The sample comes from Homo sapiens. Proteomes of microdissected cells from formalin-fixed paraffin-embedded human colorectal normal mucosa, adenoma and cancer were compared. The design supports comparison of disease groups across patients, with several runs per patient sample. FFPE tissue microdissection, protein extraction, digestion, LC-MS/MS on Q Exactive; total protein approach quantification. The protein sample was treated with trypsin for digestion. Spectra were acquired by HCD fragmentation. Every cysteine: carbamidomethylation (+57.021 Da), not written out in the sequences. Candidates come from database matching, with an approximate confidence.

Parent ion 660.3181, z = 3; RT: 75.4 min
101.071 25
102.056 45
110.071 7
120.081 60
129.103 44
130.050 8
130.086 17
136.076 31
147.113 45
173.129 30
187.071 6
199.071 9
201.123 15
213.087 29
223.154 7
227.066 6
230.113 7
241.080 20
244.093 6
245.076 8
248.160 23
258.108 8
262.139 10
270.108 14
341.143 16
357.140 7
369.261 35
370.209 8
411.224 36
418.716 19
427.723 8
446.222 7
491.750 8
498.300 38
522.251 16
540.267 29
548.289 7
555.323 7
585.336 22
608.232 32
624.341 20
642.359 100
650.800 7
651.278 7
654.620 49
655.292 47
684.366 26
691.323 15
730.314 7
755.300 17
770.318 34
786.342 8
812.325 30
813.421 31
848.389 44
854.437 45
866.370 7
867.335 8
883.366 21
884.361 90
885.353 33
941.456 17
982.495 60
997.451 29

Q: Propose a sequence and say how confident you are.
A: RVIESGPDQLNDN[+0.9840]EYTK
Estimated confidence: 0.99

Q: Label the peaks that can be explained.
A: [(147.113, "y1+"), (248.160, "y2+"), (411.224, "y3+"), (540.267, "y4+"), (655.292, "y5+"), (770.318, "y6+"), (884.361, "y7+"), (997.451, "y8+"), (369.261, "b3+"), (498.300, "b4+"), (585.336, "b5+"), (642.359, "b6+"), (370.209, "b7++"), (854.437, "b8+"), (427.723, "b8++"), (982.495, "b9+"), (491.750, "b9++"), (548.289, "b10++"), (129.103, "y1-H2O+"), (130.086, "y1-NH3+"), (522.251, "y4-H2O+"), (867.335, "y7-NH3+"), (120.081, "b2-NH3++"), (624.341, "b6-H2O+"), (418.716, "b8-H2O++"), (213.087, "internal PD"), (227.066, "internal N[+0.9840]E-H2O"), (244.093, "internal DQ"), (245.076, "internal N[+0.9840]E"), (270.108, "internal GPD"), (341.143, "internal PDQ"), (357.140, "internal SGPD"), (101.071, "imm. Q"), (102.056, "imm. E"), (136.076, "imm. Y")]